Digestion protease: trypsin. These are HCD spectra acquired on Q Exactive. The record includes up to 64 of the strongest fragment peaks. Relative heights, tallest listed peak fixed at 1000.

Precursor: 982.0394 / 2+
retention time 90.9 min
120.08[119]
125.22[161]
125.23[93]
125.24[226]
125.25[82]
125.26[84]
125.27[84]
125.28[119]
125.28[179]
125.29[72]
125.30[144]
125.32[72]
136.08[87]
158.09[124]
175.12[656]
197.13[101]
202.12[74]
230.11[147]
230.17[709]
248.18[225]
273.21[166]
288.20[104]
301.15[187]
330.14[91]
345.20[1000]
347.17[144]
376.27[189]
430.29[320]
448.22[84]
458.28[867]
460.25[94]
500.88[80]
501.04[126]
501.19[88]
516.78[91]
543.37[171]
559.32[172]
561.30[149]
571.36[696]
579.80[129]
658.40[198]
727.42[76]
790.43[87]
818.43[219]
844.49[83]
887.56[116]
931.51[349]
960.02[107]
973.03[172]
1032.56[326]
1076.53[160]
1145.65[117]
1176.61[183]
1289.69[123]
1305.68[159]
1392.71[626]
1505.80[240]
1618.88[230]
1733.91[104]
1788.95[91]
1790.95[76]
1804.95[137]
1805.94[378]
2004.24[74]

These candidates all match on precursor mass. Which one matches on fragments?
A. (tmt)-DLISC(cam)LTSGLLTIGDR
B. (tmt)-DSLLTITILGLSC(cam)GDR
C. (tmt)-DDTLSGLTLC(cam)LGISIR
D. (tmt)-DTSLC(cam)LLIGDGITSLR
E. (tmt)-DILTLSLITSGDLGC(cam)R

Best fit: A

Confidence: 99%
Interpreted peaks: y1 = 175.12; y3 = 347.17; y4 = 460.25; y5 = 561.30; y8 = 844.49; y10++ = 516.78; y11 = 1145.65; y12 = 1305.68; y13 = 1392.71; y14 = 1505.80; y15 = 1618.88; b1 = 345.20; b2 = 458.28; b3 = 571.36; b4 = 658.40; b5 = 818.43; b6 = 931.51; b7 = 1032.56; b9 = 1176.61; b10 = 1289.69; b15 = 1788.95; y1-NH3 = 158.09; y3-NH3 = 330.14; a2 = 430.29; a3 = 543.37; a5 = 790.43; p-H2O++ = 973.03; tag ion = 230.17